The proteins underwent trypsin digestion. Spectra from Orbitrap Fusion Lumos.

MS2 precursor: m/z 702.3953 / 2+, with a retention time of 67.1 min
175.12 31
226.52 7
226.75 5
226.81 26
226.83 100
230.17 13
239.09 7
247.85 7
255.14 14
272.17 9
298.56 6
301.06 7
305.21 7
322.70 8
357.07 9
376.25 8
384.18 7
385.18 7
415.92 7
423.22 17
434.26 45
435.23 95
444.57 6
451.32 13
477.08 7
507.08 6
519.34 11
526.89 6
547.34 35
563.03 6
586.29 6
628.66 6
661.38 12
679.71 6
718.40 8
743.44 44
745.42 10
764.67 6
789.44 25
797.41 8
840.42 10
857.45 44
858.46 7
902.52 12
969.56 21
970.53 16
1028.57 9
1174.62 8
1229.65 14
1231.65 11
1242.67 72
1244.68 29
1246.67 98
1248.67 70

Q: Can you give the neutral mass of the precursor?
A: Taking the proton mass 1.00728 off the m/z and then multiplying by 2 gives 1402.776 Da.

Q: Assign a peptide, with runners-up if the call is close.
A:
1. [+304.2071]-EIPPLDYPR 98%

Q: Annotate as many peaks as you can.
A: y1 = 175.12, y2 = 272.17, y3 = 435.23, y7 = 857.45, y8 = 970.53, b1 = 434.26, b2 = 547.34, b6 = 969.56, y2-17 = 255.14, y7-17 = 840.42, a2 = 519.34, internal-PPLD = 423.22, internal-PPLDY = 586.29, intact tag = 305.21